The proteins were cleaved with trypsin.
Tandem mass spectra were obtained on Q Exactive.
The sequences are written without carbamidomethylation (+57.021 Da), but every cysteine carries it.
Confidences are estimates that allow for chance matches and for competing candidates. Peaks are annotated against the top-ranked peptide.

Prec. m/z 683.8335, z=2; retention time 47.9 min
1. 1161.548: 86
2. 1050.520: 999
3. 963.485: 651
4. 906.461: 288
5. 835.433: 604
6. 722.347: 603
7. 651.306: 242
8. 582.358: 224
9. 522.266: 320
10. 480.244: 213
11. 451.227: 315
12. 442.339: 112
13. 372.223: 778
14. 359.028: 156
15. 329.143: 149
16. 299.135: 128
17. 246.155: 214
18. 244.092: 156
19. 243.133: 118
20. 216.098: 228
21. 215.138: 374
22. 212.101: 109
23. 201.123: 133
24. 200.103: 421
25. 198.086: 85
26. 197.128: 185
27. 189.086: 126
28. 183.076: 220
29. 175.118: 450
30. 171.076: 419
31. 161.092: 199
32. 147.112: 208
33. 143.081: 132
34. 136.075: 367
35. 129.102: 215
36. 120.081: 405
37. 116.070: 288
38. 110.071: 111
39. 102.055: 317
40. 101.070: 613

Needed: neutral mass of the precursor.
1365.652 Da. Working: subtract the proton mass 1.00728 from the m/z, then multiply by 2.

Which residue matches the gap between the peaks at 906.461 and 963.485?
Between the peaks lies a gap of 57.024, matching glycine (G), for which the residue mass is 57.021.

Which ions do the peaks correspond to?
175.118 -> y1 +R; 451.227 -> y3 +FE; 522.266 -> y4 +A; 651.306 -> y5 +E; 722.347 -> y6 +A; 835.433 -> y7 +L; 906.461 -> y8 +A; 963.485 -> y9 +G; 1050.520 -> y10 +S; 189.086 -> b2 +ST; 1161.548 -> y11-NH3; 171.076 -> b2-H2O; 299.135 -> b3-H2O; 161.092 -> a2; 198.086 -> int(QS-H2O); 216.098 -> int(QS); 101.070 -> Q immonium; 102.055 -> E immonium; 120.081 -> F immonium

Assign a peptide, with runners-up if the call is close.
{"STQSGALAEAFER": "almost certain"}

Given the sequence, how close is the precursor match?
The calculated value is m/z 683.8335, and the resulting error is 0.0 ppm.

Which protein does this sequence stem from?
MotA/TolQ/ExbB proton channel domain-containing protein (HMPREF9195_01540, A0AA87NQA0, Treponema medium), residues 93 to 105.

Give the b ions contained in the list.
b2.